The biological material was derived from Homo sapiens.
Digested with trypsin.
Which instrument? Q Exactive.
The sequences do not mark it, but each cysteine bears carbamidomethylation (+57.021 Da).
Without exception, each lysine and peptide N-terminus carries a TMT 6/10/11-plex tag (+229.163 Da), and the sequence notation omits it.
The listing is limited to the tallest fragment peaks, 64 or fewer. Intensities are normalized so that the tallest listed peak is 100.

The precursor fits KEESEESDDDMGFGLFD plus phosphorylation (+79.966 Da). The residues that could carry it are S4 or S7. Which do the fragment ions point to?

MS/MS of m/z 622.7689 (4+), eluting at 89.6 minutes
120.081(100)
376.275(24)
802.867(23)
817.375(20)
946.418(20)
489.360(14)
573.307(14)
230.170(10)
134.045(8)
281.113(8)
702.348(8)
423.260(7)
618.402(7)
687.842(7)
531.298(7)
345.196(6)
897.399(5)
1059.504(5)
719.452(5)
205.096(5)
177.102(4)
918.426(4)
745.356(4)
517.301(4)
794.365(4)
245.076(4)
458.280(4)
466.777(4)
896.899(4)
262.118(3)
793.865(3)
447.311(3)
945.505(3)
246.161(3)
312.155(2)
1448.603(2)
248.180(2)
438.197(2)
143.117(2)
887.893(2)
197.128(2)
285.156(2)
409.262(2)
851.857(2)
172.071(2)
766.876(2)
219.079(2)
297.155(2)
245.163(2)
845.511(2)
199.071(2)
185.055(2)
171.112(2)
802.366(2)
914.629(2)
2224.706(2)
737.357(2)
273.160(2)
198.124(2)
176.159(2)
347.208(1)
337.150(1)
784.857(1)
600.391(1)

The modification lies on S7, hence KEESEES(+79.97)DDDMGFGLFD. Looking at b4^2 at 466.777 and b5^2 at 531.298, the match is with S7, not with S4.

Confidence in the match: near certain
What each peak is:
m/z 120.081: imm. F
m/z 134.045: y1
m/z 143.117: int. GL-CO
m/z 171.112: int. GL
m/z 177.102: int. GF-CO
m/z 205.096: int. GF
m/z 230.170: intact tag
m/z 262.118: int. GFG
m/z 281.113: y2
m/z 423.260: b3^2
m/z 466.777: b4^2
m/z 531.298: b5^2
m/z 687.842: b8-H3PO4^2
m/z 745.356: b9-H3PO4^2
m/z 802.867: b10-H3PO4^2
m/z 845.511: b3
m/z 851.857: b10^2
m/z 896.899: b12-H3PO4^2
m/z 897.399: b12-H3PO4^2+i